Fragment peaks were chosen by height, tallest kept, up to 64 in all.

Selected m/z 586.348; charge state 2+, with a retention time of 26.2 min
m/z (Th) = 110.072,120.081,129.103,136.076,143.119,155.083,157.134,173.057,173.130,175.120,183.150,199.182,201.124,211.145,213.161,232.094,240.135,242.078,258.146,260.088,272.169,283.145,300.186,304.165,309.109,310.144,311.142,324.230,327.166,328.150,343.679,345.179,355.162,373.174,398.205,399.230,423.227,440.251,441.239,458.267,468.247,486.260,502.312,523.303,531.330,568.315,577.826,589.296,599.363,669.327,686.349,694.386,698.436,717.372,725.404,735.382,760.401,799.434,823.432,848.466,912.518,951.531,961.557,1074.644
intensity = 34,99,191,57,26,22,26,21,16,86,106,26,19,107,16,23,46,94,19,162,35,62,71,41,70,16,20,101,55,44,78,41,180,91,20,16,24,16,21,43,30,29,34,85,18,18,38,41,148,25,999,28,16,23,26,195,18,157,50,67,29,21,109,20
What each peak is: 523.303 (y4), 735.382 (y6), 848.466 (y7), 961.557 (y8), 1074.644 (y9), 211.145 (b2), 324.230 (b3), 129.103 (y1-H2O), 717.372 (y6-H2O), 951.531 (b8-NH3), 183.150 (a2), 577.826 (precursor-NH3++), 136.076 (immonium Y)
Peptide candidates:
1) PILLPDYRGK | 99%
Chemical formula: C55H90N14O14; Calculated monoisotopic mass: 1170.6761 Da; Explained intensity: 25%; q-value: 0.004; Specificity: one end was not made by the enzyme

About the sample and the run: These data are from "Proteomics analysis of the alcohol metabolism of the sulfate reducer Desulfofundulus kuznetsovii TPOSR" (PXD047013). Organism of origin: Desulfofundulus sp. TPOSR. Protein digestion was performed with trypsin. Instrument: Orbitrap Exploris 480, HCD.